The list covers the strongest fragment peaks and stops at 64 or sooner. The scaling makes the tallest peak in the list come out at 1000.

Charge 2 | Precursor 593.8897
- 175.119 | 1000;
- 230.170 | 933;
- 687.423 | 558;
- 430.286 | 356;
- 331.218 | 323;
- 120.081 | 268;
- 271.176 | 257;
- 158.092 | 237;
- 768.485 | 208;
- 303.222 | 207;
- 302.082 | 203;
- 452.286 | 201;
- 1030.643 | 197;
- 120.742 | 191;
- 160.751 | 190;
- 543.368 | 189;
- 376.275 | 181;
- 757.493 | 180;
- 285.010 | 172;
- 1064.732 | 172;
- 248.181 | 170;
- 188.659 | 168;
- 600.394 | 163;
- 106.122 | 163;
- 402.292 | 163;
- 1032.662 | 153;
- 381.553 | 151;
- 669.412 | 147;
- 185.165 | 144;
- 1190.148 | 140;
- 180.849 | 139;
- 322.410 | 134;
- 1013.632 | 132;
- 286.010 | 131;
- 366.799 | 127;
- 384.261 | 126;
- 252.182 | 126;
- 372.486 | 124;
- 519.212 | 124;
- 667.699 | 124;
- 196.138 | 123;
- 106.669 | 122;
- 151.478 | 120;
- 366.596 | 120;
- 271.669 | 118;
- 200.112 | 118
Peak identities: 175.119 [y1+], 230.170 [intact tag], 687.423 [b5+], 430.286 [b2+], 331.218 [b1+], 271.176 [y2-NH3+], 158.092 [y1-NH3+], 768.485 [b6-H2O+], 303.222 [a1+], 543.368 [b3+], 757.493 [y7+], 600.394 [b4+], 402.292 [a2+], 669.412 [b5-H2O+], 384.261 [y3-NH3+]
Suggested sequence: [TMT6plex]-TVIGSVLLR (prob. 0.99)
Chemical formula: C51[13C]4H100N13[15N]O14 | Calculated mass: 1185.7648 Da | Precursor mass error: +0.0 ppm | From protein: AP-3 complex subunit beta-1 (AP3B1, O00203) | Measured neutral mass: 1185.765 Da | Order taken from the database: V6-L8

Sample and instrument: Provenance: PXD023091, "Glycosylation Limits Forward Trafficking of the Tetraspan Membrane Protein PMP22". Species sampled: Homo sapiens. Experimental condition: strain: HEK293; material: cell lysate; treatment: anti-myc co-immunoprecipitation (PMP22 bait); extract: anti-myc immunoprecipitate; method: TMT 6-plex, MudPIT LC-MS/MS. The protein sample was treated with trypsin for digestion. The experiment used HCD for fragmentation.